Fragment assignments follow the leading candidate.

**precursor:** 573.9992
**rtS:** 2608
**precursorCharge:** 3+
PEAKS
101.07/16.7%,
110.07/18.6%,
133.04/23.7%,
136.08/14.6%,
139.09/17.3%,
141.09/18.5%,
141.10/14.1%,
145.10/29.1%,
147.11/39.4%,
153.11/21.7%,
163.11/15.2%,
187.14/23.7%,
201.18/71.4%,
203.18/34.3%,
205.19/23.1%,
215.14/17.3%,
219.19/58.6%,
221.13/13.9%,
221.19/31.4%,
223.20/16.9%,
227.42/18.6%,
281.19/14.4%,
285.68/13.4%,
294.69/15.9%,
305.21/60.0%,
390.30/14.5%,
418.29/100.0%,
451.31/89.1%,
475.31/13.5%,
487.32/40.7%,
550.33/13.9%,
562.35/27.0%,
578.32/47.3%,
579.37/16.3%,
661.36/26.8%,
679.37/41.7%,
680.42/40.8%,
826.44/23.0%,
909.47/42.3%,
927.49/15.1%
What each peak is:
451.31 y_1 +K[iTRAQ8plex]
579.37 y_2 +Q
680.42 y_3 +T
418.29 b_1 +[iTRAQ8plex]-L
578.32 b_2 +C[Carbamidomethyl]
679.37 b_3 +T
826.44 b_4 +F
927.49 b_5 +T
562.35 y_2-NH3
661.36 b_3-H2O
909.47 b_5-H2O
390.30 a_1
550.33 a_2
101.07 imm Q
133.04 imm C(cam)
305.21 intact tag
Proposed sequence: [iTRAQ8plex]-LC[Carbamidomethyl]TFTITQK[iTRAQ8plex]
Estimated probability: 99%
Modifications: an iTRAQ 8-plex tag on the N-terminus, carbamidomethylation on C2 and an iTRAQ 8-plex tag on K9
Monoisotopic mass: 1718.9851 Da
Error: -5.4 ppm
Matched intensity: 50%
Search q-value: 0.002
Organism: Capra hircus
Neutral mass: 1718.976 Da

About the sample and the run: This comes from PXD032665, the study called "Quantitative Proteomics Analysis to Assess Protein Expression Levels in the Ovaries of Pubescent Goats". The material is from Capra hircus. The sample: strain: Anhui white goat; material: ovary; itraq mix: prepubertal and pubertal ovaries. Proteins were cut into peptides with trypsin. Which instrument? Q Exactive HF.